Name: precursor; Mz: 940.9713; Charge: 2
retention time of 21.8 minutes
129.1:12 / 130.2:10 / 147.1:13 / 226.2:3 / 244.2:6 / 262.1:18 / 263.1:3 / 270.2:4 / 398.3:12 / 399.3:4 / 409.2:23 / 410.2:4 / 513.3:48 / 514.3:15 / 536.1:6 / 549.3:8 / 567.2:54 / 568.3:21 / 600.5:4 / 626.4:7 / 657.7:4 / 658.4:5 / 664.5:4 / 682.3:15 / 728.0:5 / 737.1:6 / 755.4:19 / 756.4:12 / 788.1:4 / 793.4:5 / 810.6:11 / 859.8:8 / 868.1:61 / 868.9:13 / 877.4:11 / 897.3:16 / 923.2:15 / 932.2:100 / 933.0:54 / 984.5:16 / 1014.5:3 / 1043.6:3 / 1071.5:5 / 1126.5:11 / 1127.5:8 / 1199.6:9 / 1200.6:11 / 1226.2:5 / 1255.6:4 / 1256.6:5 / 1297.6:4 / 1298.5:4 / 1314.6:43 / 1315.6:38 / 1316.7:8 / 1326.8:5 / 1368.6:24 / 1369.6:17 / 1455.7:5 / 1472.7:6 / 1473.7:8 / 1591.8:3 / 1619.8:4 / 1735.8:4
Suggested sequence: RLKDLETQSQDGTFDK
How sure: high, 99%
Modifications: none
Molecular formula: C79H129N23O30
Theoretical neutral mass: 1879.9276 Da
Error: +0.3 ppm
Intensity explained: 76%
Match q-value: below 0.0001
Measured neutral mass: 1879.928 Da
Assigned peaks: 932.2: prec-18^2, 868.1: b(15)^2, 567.2: y(5), 513.3: b(4), 1314.6: b(11), 1315.6: b(11) iso1, 1368.6: y(12), 409.2: y(3), 568.3: y(5) iso1, 755.4: b(6), 262.1: y(2), 1369.6: y(12) iso1, 897.3: y(8), 984.5: b(8), 682.3: y(6), 514.3: b(4) iso1, 147.1: y(1), 398.3: b(3), 129.1: a(1) or y(1)-18, 756.4: b(6) iso1, 1126.5: y(10), 1199.6: b(10), 1127.5: y(10) iso1, 549.3: y(5)-18, 626.4: b(5), 244.2: y(2)-18, 1472.7: b(13), 1071.5: b(9), 793.4: y(7)-17, 1455.7: b(13)-17, 1619.8: b(14), 1297.6: b(11)-17, 1298.5: b(11)-17 iso1, 399.3: b(3) iso1, 410.2: y(3) iso1, 1255.6: y(11), 270.2: b(2), 1591.8: a(14)

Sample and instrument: The enzyme used for digestion was trypsin. For these measurements the instrument was Orbitrap Fusion and fragmentation was done by HCD. Fragment masses are of low resolution, good to about 0.5 m/z.